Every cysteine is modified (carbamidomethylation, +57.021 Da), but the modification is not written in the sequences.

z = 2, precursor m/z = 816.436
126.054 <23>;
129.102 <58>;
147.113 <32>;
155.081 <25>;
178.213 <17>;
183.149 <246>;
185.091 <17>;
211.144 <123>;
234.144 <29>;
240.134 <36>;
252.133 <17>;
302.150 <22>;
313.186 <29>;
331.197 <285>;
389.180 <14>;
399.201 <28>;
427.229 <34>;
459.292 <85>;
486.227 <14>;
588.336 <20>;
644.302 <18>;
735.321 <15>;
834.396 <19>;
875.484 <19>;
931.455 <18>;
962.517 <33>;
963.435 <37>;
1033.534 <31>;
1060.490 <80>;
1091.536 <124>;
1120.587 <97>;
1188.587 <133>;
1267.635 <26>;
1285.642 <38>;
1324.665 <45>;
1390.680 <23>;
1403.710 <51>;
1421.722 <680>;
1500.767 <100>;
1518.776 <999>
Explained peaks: 129.102 y1-H2O+, 147.113 y1+, 155.081 internal PG, 183.149 a2+, 185.091 internal PS, 211.144 b2+, 234.144 y2+, 252.133 internal PPG, 302.150 internal PGF, 313.186 y3-H2O+, 331.197 y3+, 389.180 internal PGFS, 399.201 internal PPGF, 459.292 y4+, 588.336 y5+, 875.484 y8+, 962.517 y9+, 1033.534 y10+, 1120.587 y11+, 1267.635 y12+, 1324.665 y13+, 1403.710 y14-H2O+, 1421.722 y14+, 1500.767 y15-H2O+, 1518.776 y15+
Call: LPPGFSASSTVEKPSK
Estimated probability: 99%
Mods: none
Chemical formula: C73H118N18O24
Matched intensity: 83%
Measured neutral mass: 1630.857 Da
Residues the ladder does not order: S9-V11

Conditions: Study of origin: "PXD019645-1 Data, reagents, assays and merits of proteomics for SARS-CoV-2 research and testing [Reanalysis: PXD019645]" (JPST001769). The data also served to build spectral libraries for DIA and PRM assays of SARS-CoV-2 proteins. The proteins were cleaved with trypsin. Source instrument: Orbitrap Fusion Lumos.